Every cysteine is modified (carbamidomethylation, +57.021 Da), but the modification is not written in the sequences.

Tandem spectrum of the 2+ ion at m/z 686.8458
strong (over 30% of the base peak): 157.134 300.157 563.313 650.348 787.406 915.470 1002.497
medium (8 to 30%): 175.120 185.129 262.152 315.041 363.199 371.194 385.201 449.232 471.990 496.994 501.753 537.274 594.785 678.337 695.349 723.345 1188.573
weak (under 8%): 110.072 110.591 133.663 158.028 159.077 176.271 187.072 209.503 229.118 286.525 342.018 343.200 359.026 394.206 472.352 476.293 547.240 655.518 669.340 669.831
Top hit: ALDASQHSSLSTR, probability 0.99
Modified residues: none; Elemental formula: C55H93N19O22; Calculated monoisotopic mass: 1371.6743 Da; Matched intensity: 81%; Species: Homo sapiens; Residues whose order the peaks leave open: A1-L2, S9-L10, S11-T12
Matched peaks:
* 175.120 = y1
* 363.199 = y3
* 563.313 = y5
* 650.348 = y6
* 787.406 = y7
* 394.206 = y7++
* 915.470 = y8
* 1002.497 = y9
* 501.753 = y9++
* 537.274 = y10++
* 1188.573 = y11
* 594.785 = y11++
* 185.129 = b2
* 300.157 = b3
* 371.194 = b4
* 723.345 = b7
* 385.201 = y7-H2O++
* 449.232 = y8-H2O++
* 157.134 = a2
* 343.200 = a4
* 695.349 = a7
* 678.337 = precursor-NH3++
* 159.077 = int AS
* 187.072 = int DA
* 229.118 = int LD
* 110.072 = H immonium

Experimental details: The material is from Homo sapiens. Precursors were fragmented using HCD.